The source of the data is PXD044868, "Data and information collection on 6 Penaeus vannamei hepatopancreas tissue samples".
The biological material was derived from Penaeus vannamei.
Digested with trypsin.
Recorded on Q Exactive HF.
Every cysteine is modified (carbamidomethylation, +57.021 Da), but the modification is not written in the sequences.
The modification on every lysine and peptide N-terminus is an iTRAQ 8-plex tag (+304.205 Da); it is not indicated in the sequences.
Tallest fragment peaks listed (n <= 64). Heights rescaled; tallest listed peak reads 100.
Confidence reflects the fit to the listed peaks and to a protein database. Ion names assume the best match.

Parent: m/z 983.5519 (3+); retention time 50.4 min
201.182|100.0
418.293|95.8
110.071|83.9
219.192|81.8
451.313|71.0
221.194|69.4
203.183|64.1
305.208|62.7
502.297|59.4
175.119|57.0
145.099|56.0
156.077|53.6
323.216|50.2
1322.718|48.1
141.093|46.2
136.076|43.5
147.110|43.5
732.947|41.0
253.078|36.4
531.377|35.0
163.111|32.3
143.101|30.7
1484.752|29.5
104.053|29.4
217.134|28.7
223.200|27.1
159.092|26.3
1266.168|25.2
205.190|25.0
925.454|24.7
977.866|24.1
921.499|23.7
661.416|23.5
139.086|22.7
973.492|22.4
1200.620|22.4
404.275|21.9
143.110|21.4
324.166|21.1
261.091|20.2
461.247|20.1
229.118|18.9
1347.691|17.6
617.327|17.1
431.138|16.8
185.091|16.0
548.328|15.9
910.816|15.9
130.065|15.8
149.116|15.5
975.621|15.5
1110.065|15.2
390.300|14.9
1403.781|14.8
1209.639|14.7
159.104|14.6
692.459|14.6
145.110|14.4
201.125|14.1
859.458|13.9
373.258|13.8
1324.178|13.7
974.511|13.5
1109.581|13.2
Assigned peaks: 110.07 [imm(H)], 175.12 [y1], 373.26 [y3], 390.30 [a1], 418.29 [b1], 502.30 [y4], 531.38 [b2], 617.33 [y5], 732.95 [b8^2], 859.46 [y7], 973.49 [y8], 977.87 [prec-17^3], 1109.58 [y16^2], 1200.62 [y10], 1209.64 [y18^2], 1266.17 [y19^2], 1347.69 [y11], 1484.75 [y12]
Top candidate: LLSIGEKDHFNINLEDEVVR 0.99
Modifications: only the fixed ones
Elemental formula: C117[13C]14H214N34[15N]2O40
Bond coverage: 12 of 19
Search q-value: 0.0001
From protein: NAD(P) transhydrogenase, mitochondrial (C7M84_023455, A0A3R7QM12)
Protein's organism: Penaeus vannamei
Neutral mass: 2947.634 Da
Residues the ladder does not order: S3-I4, G5-D8, N11-I12, L14-E15